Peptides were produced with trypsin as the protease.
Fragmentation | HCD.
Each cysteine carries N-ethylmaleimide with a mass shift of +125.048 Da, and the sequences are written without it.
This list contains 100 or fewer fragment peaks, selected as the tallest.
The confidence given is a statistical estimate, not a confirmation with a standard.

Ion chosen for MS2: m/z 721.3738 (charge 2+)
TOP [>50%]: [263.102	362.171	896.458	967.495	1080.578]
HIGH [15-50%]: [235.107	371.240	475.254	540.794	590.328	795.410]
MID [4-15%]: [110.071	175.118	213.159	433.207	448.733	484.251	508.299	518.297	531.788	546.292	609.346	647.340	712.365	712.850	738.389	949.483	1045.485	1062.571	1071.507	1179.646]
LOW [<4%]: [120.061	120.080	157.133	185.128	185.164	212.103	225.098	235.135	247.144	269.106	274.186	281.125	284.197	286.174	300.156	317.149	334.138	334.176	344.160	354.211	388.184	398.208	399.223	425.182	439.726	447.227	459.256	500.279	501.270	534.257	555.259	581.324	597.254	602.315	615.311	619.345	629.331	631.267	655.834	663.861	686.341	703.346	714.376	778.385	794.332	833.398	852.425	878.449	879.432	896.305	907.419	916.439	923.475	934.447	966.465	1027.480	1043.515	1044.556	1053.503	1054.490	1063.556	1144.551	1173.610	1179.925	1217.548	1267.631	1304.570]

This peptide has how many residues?
Residues: 13.

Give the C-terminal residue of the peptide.
Arginine [R].

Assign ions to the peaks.
175.118  y1
274.186  y2
371.240  y3
508.299  y4
609.346  y5
738.389  y6
795.410  y7
398.208  y7++
896.458  y8
448.733  y8++
967.495  y9
484.251  y9++
1080.578  y10
540.794  y10++
1179.646  y11
590.328  y11++
663.861  y12++
263.102  b2
362.171  b3
475.254  b4
546.292  b5
647.340  b6
833.398  b8
934.447  b9
1071.507  b10
1267.631  b12
354.211  y3-NH3
778.385  y7-NH3
878.449  y8-H2O
879.432  y8-NH3
439.726  y8-H2O++
949.483  y9-H2O
1062.571  y10-H2O
1063.556  y10-NH3
531.788  y10-H2O++
581.324  y11-H2O++
344.160  b3-H2O
629.331  b6-H2O
916.439  b9-H2O
1053.503  b10-H2O
235.107  a2
334.176  a3
518.297  a5
619.345  a6
1043.515  a10
712.365  parent-H2O++
157.133  internal LA-CO
185.128  internal LA
185.164  internal VL-CO
213.159  internal VL
247.144  internal FV
284.197  internal VLA
286.174  internal LAT
110.071  Imm-H
120.080  Imm-F

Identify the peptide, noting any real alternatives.
DFVLATGETHPVR
Estimated probability: 99%

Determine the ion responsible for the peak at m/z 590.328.
The m/z 590.328 peak is y11++, meaning the last 11 residues (VLATGETHPVR), charge 2+.